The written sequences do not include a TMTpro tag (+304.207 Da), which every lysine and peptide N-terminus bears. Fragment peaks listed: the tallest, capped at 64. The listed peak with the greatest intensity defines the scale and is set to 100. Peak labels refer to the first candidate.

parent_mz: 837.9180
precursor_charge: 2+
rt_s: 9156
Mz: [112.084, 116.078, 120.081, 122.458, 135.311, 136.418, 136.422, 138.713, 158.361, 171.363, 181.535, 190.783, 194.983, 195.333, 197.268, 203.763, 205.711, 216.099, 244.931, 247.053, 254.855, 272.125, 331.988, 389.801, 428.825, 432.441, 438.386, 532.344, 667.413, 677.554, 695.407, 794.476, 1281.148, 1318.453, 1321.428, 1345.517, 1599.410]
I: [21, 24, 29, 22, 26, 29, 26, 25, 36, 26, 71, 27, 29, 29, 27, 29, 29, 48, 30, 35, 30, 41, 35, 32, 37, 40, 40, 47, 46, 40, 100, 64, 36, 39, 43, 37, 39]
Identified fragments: 532.344 is b2 +LN; 695.407 is b3 +Y; 794.476 is b4 +V; 216.099 is y2-18; 667.413 is a3; 120.081 is imm F
ID: LNYVFNEGEANT
Match confidence: fairly confident
PTMs: only the fixed ones
Chemical formula: C68[13C]7H112N16[15N]2O25
Calculated monoisotopic mass: 1673.8222 Da
Precursor error: -0.4 ppm
Share of listed intensity explained: 25%
Bonds covered: 3 of 11
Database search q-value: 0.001
Taxon: Mus musculus
Residues whose order the peaks leave open: L1-N2, F5-T12

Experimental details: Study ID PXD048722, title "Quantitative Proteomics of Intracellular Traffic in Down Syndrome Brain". Source species: Mus musculus. Experimental condition: strain: Ts65Dn x B6C3F1 offspring; material: cerebral cortex synaptic fraction; extract: Triton-insoluble synaptic fraction. The sample was digested using trypsin. Instrument = Orbitrap Fusion.